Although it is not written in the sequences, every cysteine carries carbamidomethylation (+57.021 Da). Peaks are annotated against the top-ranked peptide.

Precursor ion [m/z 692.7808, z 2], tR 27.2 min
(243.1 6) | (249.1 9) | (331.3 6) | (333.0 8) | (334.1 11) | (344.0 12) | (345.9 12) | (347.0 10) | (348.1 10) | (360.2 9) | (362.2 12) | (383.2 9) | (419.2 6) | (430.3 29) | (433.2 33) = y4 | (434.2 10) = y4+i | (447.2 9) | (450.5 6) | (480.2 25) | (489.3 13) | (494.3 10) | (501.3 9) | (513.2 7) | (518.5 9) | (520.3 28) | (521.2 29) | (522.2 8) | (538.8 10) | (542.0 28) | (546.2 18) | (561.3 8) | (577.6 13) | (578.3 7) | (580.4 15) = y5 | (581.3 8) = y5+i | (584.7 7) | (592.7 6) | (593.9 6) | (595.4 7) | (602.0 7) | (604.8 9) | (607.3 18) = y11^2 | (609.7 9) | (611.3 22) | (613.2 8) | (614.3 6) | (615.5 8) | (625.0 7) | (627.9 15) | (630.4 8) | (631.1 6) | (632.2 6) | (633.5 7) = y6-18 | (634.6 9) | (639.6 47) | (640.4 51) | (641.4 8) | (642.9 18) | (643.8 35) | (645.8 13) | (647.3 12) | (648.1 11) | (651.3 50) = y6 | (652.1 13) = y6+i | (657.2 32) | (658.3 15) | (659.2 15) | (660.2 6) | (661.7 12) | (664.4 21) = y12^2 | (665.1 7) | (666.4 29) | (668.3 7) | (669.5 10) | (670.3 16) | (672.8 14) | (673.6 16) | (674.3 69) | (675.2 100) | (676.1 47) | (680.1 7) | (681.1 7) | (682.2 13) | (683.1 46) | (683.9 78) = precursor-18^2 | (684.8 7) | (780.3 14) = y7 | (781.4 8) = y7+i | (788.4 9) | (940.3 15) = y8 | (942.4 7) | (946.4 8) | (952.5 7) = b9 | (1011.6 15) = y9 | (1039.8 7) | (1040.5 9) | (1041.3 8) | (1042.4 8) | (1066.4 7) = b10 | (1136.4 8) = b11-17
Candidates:
1) GNSDACEAFNSGR (confidence 90%)
Chemical formula: C53H81N19O23S
Precursor mass error: -0.2 ppm
Explained intensity: 21%
Cleavages seen: 9 of 12

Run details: Proteins were cut into peptides with trypsin. Fragmentation was done with CID. Fragments were measured at unit resolution, so match them within 0.5 m/z.